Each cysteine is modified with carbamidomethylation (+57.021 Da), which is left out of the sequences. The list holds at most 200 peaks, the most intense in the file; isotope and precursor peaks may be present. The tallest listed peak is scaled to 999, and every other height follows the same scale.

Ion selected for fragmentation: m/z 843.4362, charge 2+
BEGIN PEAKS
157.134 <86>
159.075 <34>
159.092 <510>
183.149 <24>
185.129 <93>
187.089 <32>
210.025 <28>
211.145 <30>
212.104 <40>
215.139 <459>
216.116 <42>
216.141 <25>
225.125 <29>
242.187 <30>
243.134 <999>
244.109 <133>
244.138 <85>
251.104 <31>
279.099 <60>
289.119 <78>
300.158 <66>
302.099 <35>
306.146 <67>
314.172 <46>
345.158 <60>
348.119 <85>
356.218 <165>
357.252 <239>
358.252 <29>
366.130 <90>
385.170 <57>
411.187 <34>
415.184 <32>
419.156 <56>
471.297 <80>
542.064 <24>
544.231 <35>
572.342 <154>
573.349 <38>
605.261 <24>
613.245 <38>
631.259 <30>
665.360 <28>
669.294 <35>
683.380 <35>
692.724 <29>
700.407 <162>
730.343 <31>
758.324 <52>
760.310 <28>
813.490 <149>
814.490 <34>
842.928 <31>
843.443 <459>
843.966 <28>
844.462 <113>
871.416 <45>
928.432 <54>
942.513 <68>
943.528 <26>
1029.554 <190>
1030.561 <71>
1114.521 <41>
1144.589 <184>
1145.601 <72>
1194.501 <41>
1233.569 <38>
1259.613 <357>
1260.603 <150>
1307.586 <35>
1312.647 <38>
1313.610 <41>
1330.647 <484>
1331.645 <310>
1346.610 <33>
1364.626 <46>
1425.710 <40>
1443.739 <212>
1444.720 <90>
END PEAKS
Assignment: LEIADDSELQTNPLK
How sure: 99%
Other contenders: n/a
PTMs: none
Formula: C72H120N18O28
Theoretical neutral mass: 1684.8519 Da
Explained intensity: 64%
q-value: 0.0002
Precursor neutral mass: 1684.858 Da
Residues whose order the peaks leave open: L1-E2, P13-K15
Annotation: 243.13 = b2, 1330.65 = y12, 215.14 = a2, 1259.61 = y11, 1331.65 = y12 M+1, 357.25 = y3, 1443.74 = y13, 1029.55 = y9, 1144.59 = y10, 356.22 = b3, 700.41 = y6, 572.34 = y5, 813.49 = y7, 185.13 = internal IA, 157.13 = internal IA-CO, 244.14 = b2 M+1, 471.30 = y4, 1145.60 = y10 M+1, 1030.56 = y9 M+1, 942.51 = y8, 300.16 = internal IAD, 314.17 = internal EIA, 1313.61 = y12-NH3, 1114.52 = b10, 212.10 = internal NP, 1425.71 = y13-H2O, 1312.65 = y12-H2O, 573.35 = y5 M+1, 683.38 = y6-NH3, 302.10 = internal ADD, 814.49 = y7 M+1, 415.18 = internal IADD, 211.15 = internal PL, 242.19 = y2-H2O, 358.25 = y3 M+1, 225.13 = b2-H2O, 216.14 = a2 M+1, 183.15 = internal PL-CO

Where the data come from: Experimental condition: organism: Plasmodium falciparum; strain: NF54; extract: streptavidin pull-down of biotinylated proteins; method: nanoLC-MS/MS Orbitrap Exploris 480 DDA positive mode. Digestion: trypsin. The data were collected using HCD fragmentation.